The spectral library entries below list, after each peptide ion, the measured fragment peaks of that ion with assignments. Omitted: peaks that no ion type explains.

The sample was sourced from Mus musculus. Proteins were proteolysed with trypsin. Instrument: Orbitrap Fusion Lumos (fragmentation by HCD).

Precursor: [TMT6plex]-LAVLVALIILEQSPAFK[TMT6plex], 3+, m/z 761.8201
m/z=230.170, I=15 "cleaved tag"
m/z=346.221, I=7 "y(4)++"
m/z=376.276, I=24 "y(1)"
m/z=414.292, I=8 "b(2)"
m/z=513.360, I=16 "b(3)"
m/z=523.344, I=26 "y(2)"
m/z=594.380, I=12 "y(3)"
m/z=626.443, I=40 "b(4)"
m/z=691.434, I=88 "y(4)"
m/z=725.512, I=42 "b(5)"
m/z=778.466, I=34 "y(5)"
m/z=796.548, I=100 "b(6)"
m/z=889.499, I=9 "y(6)-NH3"
m/z=906.523, I=9 "y(6)"
m/z=909.632, I=67 "b(7)"
m/z=1017.564, I=3 "y(7)-H2O"
m/z=1022.717, I=18 "b(8)"
m/z=1023.721, I=19 "b(8) M+1"
m/z=1035.565, I=10 "y(7)"
m/z=1135.797, I=5 "b(9)"
m/z=1136.807, I=6 "b(9) M+1"
m/z=1148.650, I=5 "y(8)"
Confidence in the match: high

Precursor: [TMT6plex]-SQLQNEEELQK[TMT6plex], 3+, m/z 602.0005
m/z=216.098, I=4 "internal-NE-CO"
m/z=226.082, I=16 "internal-NE-H2O"
m/z=230.170, I=29 "cleaved tag"
m/z=231.097, I=4 "internal-EE-CO"
m/z=241.082, I=12 "internal-EE-H2O"
m/z=243.109, I=4 "internal-QN"
m/z=244.093, I=15 "internal-NE"
m/z=244.157, I=9 "y(2)-NH3++"
m/z=259.092, I=11 "internal-EE"
m/z=317.202, I=12 "b(1)"
m/z=355.125, I=6 "internal-NEE-H2O"
m/z=373.136, I=5 "internal-NEE"
m/z=376.276, I=86 "y(1)"
m/z=417.266, I=8 "a(2)"
m/z=427.250, I=6 "b(2)-H2O"
m/z=445.261, I=86 "b(2)"
m/z=486.324, I=10 "y(2)-H2O"
m/z=487.308, I=39 "y(2)-NH3"
m/z=504.334, I=100 "y(2)"
m/z=530.350, I=25 "a(3)"
m/z=541.318, I=7 "b(3)-NH3"
m/z=558.345, I=79 "b(3)"
m/z=617.418, I=54 "y(3)"
m/z=658.408, I=17 "a(4)"
m/z=686.403, I=91 "b(4)"
m/z=728.450, I=10 "y(4)-H2O"
m/z=729.437, I=4 "y(4)-NH3"
m/z=746.460, I=37 "y(4)"
m/z=772.451, I=6 "a(5)"
m/z=783.420, I=7 "b(5)-NH3"
m/z=800.446, I=39 "b(5)"
m/z=857.492, I=8 "y(5)-H2O"
m/z=875.503, I=23 "y(5)"
m/z=901.492, I=10 "a(6)"
m/z=912.462, I=7 "b(6)-NH3"
m/z=929.488, I=32 "b(6)"
m/z=1004.547, I=3 "y(6)"
m/z=1030.534, I=7 "a(7)"
m/z=1041.505, I=7 "b(7)-NH3"
m/z=1058.530, I=25 "b(7)"
m/z=1118.589, I=4 "y(7)"
m/z=1159.578, I=9 "a(8)"
m/z=1170.547, I=6 "b(8)-NH3"
m/z=1187.573, I=27 "b(8)"
Confidence in the match: high